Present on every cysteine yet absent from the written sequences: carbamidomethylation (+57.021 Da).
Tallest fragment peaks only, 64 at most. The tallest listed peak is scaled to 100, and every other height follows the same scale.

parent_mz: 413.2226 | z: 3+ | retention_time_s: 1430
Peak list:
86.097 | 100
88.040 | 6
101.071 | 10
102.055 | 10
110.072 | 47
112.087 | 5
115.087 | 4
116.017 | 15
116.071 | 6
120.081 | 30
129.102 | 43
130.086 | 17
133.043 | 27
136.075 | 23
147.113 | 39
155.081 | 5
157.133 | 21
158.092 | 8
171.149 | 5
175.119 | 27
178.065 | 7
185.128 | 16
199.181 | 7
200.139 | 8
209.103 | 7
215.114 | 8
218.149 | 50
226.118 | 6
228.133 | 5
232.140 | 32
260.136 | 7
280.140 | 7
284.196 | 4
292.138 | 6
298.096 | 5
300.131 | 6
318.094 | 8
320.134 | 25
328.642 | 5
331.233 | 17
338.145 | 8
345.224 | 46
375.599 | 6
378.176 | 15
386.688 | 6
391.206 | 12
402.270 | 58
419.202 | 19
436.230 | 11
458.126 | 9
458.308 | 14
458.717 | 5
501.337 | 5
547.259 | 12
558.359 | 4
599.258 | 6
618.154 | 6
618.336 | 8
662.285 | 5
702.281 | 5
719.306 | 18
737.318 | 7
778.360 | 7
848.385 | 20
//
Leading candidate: EAHVQDGVALAK
Posterior probability: 0.99
Next best: none in contention
Formula: C53H88N16O18 | Calculated mass: 1236.6463 Da | Precursor mass error: -0.2 ppm | Intensity explained: 58% | Protein: Creatinase domain-containing protein (TGGT1_261600, S7UYL7) | Residues: 568-579 | Taxon: Toxoplasma gondii | Precursor neutral mass: 1236.646 Da | Residues whose order the peaks leave open: E1-H3, V4-D6
Labelled peaks:
  86.097 Imm-L/I
  88.040 Imm-D
  101.071 Imm-Q
  102.055 a1
  110.072 Imm-H
  129.102 y1-H2O
  130.086 y1-NH3
  147.113 y1
  157.133 internal AL-CO
  185.128 internal AL
  200.139 y2-H2O
  209.103 internal AH
  218.149 y2
  228.133 internal VQ
  284.196 internal VAL
  320.134 b3-H2O
  331.233 y3
  338.145 b3
  402.270 y4
  419.202 b4-H2O
  436.230 internal AHVQ
  501.337 y5
  547.259 b5-H2O
  558.359 y6
  662.285 b6-H2O
  719.306 b7-H2O
  737.318 b7

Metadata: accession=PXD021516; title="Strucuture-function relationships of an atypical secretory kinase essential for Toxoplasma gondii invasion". Species of origin: Toxoplasma gondii GT1. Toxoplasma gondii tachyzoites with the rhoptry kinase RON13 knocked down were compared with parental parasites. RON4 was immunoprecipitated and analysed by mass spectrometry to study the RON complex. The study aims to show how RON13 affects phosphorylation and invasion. The digesting enzyme was trypsin. The spectra were recorded on Q Exactive Plus.